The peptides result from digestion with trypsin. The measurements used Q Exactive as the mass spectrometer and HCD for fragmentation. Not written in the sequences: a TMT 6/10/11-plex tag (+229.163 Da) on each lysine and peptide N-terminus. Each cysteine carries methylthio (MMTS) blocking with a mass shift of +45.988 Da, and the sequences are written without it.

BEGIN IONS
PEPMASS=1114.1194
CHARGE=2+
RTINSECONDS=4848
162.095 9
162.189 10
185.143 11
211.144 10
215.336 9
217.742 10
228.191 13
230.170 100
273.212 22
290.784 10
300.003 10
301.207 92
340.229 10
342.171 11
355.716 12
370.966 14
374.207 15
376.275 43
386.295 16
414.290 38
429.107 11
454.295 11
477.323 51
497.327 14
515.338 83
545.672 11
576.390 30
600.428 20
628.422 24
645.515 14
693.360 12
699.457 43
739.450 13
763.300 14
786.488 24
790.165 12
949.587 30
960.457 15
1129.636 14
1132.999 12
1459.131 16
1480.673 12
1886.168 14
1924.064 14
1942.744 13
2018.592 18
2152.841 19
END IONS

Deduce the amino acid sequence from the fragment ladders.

The neutral mass of the precursor (m/z 1114.1194, 2+) is 2226.224 Da.

In the y series, reading runs from the C-terminus and begins at water plus a proton (19.018):
y1 376.275: +357.257 = K(+229.16)
y2 477.323: +101.048 = T
y3 576.390: +99.067 = V
y4 739.450: +163.060 = Y
y6 949.587: +210.137 = a gap that could be L/I + P
Between the last y ion and the whole peptide (MH+): 1277.64 = a stretch of undetermined residues

Reading from the N-terminal end, the b series starts at a proton (1.007):
b1 301.207: +300.200 = A with the terminal +229.16
b2 414.290: +113.083 = L/I
b3 515.338: +101.048 = T
b4 628.422: +113.084 = L/I
b5 699.457: +71.035 = A
b6 786.488: +87.031 = S
b(n) 1129.636: +343.148 = a stretch of undetermined residues

Across the two ladders, b 1129.636 to the complement of y 949.587: 149.02 = C(+45.99)

Putting the steps together: ALTLAS{343.148}C{210.137}YVTK. This is not a full sequence. Leu and Ile weigh the same, so both are written L.

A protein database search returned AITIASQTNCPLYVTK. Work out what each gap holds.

343.148: QTN, 343.149 by calculation
210.137: PL, 210.137 by calculation
The peptide's calculated mass is 2226.216 Da.

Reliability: 0.99
Labelled peaks: 376.28 is y1, 477.32 is y2, 576.39 is y3, 739.45 is y4, 949.59 is y6, 301.21 is b1, 414.29 is b2, 515.34 is b3, 628.42 is b4, 699.46 is b5, 786.49 is b6, 1129.64 is b9, 497.33 is b3-H2O, 273.21 is a1, 386.30 is a2, 600.43 is a4, 211.14 is PL internal, 374.21 is PLY internal, 230.17 is whole tag